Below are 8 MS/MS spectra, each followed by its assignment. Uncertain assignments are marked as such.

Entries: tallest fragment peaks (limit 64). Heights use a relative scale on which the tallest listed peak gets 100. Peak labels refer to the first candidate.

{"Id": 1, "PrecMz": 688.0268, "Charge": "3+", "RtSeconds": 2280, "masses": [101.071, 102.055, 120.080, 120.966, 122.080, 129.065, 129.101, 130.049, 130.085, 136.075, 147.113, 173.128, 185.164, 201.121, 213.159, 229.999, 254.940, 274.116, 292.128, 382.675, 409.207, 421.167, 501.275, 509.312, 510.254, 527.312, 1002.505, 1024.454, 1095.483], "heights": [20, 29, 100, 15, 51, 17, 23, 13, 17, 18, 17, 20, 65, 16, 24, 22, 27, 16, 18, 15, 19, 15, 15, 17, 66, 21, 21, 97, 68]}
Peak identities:
147.113: y1 +K
409.207: y3 +FD
510.254: y4 +T
1024.454: y9
1095.483: y10 +A
213.159: b2 +VL
527.312: b5 +QSV
129.101: y1-H2O
130.085: y1-NH3
185.164: a2
129.065: int. AG
173.128: int. VT-CO
201.121: int. VT
101.071: imm(Q)
102.055: imm(E)
120.080: imm(F)
Shortlist:
  VLQSVVIEVAGDDQVTFDK (0.90)
Calculated monoisotopic mass: 2061.0630 Da | Bonds covered: 7 of 18 | Residues whose order the peaks leave open: V1-L2, Q3-V5, V6-V9, G11-V15, F17-D18

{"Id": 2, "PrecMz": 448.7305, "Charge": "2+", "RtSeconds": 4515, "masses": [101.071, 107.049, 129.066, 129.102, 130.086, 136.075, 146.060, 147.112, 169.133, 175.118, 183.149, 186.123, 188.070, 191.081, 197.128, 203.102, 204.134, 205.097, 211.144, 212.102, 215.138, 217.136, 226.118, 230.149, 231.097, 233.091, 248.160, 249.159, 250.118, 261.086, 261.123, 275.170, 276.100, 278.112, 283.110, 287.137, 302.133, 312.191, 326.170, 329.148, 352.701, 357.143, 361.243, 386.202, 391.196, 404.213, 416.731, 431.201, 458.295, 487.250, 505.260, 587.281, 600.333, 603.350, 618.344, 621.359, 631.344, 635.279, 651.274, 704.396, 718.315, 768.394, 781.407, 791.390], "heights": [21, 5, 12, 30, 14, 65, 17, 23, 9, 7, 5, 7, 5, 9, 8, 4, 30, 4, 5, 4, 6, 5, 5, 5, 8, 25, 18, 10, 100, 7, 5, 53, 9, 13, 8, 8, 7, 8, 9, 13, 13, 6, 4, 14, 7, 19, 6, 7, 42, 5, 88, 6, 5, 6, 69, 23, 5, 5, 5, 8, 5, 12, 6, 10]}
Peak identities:
147.112: y1 +K
248.160: y2 +T
361.243: y3 +L
458.295: y4 +P
621.359: y5 +Y
768.394: y6 +M(ox)
129.066: b2 +GA
276.100: b3 +M(ox)
129.102: y1-H2O
130.086: y1-NH3
230.149: y2-H2O
603.350: y5-H2O
704.396: y6-CH4SO
212.102: b3-CH4SO
101.071: a2
416.731: precursor-CH4SO++
312.191: int. PLT
136.075: imm(Y)
Shortlist:
  GAM(ox)YPLTK (0.95)
Calculated monoisotopic mass: 895.4473 Da | Bonds covered: 6 of 7 | Residues whose order the peaks leave open: G1-A2
Looks chimeric with: NYITEAGK, charge 2, m/z 448.23; its peaks: y2 204.134, y3 275.170, b2 278.112, b3 391.196, y4 404.213, y5 505.260, y6 618.344, y7 781.407

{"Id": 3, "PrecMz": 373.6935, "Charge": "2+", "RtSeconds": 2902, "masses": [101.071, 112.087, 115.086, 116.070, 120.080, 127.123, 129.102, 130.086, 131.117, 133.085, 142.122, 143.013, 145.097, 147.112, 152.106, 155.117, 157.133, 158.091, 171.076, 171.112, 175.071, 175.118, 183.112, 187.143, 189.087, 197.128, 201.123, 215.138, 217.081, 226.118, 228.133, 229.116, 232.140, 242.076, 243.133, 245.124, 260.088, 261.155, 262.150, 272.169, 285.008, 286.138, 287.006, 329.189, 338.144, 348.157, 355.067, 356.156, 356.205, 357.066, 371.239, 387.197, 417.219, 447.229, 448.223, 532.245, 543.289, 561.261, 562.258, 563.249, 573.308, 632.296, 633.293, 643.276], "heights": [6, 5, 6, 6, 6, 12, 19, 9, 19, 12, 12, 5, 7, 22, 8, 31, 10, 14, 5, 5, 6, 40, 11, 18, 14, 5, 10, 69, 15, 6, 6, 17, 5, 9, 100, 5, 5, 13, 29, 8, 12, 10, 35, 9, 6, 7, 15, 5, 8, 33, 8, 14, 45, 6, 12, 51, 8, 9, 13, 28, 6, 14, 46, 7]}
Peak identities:
175.118: y1 +R
232.140: y2 +G
417.219: y4 +GQ
532.245: y5 +D
633.293: y6 +T
215.138: b2 +LT
158.091: y1-NH3
197.128: b2-H2O
187.143: a2
101.071: imm(Q)
112.087: imm(R-NH3)
Shortlist:
  LTDGQGR (0.75)

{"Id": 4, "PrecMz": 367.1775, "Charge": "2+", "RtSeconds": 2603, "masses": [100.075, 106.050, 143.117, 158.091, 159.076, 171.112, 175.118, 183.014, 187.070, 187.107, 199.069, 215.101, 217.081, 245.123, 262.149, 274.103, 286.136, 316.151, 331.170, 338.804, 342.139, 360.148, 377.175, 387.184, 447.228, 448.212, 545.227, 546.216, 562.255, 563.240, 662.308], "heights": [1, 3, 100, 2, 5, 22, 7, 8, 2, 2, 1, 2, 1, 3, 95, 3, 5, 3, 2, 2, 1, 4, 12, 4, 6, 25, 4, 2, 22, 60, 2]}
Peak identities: no ion series assigned
Shortlist: not identified

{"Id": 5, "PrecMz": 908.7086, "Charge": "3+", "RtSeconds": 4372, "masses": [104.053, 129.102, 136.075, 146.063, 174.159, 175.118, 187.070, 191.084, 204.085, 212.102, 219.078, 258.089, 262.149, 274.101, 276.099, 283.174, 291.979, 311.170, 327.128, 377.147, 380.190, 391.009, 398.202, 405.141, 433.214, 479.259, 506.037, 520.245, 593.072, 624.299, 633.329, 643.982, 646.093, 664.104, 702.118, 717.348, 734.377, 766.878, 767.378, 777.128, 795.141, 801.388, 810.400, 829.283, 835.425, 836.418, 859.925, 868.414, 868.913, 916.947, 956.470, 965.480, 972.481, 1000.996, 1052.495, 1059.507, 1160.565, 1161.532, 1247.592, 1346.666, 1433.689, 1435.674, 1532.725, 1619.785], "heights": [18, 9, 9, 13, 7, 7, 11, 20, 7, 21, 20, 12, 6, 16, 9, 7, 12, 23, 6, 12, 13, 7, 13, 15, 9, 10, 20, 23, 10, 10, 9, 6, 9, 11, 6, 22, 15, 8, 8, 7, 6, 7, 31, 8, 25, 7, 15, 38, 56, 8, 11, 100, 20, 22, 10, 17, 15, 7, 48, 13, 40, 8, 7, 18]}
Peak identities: no ion series assigned
Shortlist: no peptide assigned

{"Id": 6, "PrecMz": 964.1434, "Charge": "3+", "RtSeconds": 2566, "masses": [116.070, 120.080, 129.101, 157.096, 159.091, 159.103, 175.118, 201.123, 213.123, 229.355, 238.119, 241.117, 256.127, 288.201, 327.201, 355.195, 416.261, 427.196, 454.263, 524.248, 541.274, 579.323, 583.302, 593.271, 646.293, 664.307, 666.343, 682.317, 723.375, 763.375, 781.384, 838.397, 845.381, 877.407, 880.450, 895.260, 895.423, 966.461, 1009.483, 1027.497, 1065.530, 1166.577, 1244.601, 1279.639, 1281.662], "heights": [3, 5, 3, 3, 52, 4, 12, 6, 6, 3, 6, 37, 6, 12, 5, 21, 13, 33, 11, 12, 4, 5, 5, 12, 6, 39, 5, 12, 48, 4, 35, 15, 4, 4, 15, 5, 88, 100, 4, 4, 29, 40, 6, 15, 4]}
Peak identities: no ion series assigned
Shortlist: no reliable match

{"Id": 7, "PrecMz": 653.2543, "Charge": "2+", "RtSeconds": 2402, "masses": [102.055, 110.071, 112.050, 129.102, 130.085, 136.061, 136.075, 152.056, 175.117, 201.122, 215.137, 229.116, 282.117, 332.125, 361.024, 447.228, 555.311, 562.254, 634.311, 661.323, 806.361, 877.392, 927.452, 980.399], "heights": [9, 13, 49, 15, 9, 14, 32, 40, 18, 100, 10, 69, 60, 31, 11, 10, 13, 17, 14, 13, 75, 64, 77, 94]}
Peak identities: no ion series assigned
Shortlist: none found

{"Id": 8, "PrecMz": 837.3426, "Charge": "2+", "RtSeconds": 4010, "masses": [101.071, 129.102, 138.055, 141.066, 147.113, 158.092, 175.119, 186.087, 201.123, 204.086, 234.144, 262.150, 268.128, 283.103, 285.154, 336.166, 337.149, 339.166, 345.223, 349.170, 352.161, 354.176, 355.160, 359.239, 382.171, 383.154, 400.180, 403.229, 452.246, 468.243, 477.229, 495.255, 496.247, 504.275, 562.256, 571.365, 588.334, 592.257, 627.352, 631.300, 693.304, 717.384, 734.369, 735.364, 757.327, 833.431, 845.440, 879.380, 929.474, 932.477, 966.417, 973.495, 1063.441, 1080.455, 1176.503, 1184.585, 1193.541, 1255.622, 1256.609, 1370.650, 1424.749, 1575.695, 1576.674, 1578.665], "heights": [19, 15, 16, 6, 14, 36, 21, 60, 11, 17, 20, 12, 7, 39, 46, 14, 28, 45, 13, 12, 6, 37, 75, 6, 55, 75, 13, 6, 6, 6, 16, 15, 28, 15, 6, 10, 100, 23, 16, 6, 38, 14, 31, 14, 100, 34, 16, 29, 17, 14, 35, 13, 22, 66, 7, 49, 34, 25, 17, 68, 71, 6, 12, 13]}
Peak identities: no ion series assigned
Shortlist: none found

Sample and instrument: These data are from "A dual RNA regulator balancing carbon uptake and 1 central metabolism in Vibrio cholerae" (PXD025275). The material is from Vibrio cholerae O1 biovar El Tor str. N16961. Recorded for this sample: material: cell lysate immunoprecipitate; genotype: wild type with SPA-tagged vcdP over-expression plasmid; treatment: anti-FLAG pull-down; medium: LB; time: mid-log phase. Proteins were proteolysed with trypsin. Instrument used: Q Exactive Plus. Fragmentation used: HCD.